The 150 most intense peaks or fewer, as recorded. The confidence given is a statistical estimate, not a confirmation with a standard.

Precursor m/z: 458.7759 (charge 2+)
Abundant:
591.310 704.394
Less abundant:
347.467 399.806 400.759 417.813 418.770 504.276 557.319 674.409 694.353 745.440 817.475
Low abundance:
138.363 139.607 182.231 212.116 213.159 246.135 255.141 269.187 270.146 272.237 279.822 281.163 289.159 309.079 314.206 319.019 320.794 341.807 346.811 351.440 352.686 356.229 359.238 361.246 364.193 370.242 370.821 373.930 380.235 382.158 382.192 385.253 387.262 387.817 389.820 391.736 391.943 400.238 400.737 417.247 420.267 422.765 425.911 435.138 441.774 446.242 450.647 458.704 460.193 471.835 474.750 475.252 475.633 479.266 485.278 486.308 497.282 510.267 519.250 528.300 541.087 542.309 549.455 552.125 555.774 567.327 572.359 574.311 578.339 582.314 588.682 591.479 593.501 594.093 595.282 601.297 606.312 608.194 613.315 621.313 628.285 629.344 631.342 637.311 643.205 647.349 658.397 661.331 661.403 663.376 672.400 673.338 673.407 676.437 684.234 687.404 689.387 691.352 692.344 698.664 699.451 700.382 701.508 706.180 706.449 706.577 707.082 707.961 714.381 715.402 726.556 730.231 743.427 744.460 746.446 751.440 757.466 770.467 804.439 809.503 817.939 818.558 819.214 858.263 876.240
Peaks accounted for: b2 (213.159); int. LLS (314.206); y7-H2O(2+) (400.238); y7-H2O(2+) isotope (400.737); y3 (417.247); y4 (504.276); y5 (591.310); y6 (704.394); y7 (817.475)
Proposed peptides: {"VLLSSLER": 0.98}
Modified residues: none | Calculated monoisotopic mass: 915.5389 Da | Explained intensity: 40% | Bond coverage: 5 of 7 | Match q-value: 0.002 | Measured neutral mass: 915.537 Da | Residues whose order the peaks leave open: L6-R8

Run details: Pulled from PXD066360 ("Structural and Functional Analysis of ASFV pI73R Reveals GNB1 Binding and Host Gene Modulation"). The sample under study is from Sus scrofa domesticus. Sample details: strain: WSL (wild boar lung cell line); material: cells; genotype: overexpression of ASFV pI73R-GFP. The protease used was trypsin. For these measurements the instrument was timsTOF Pro.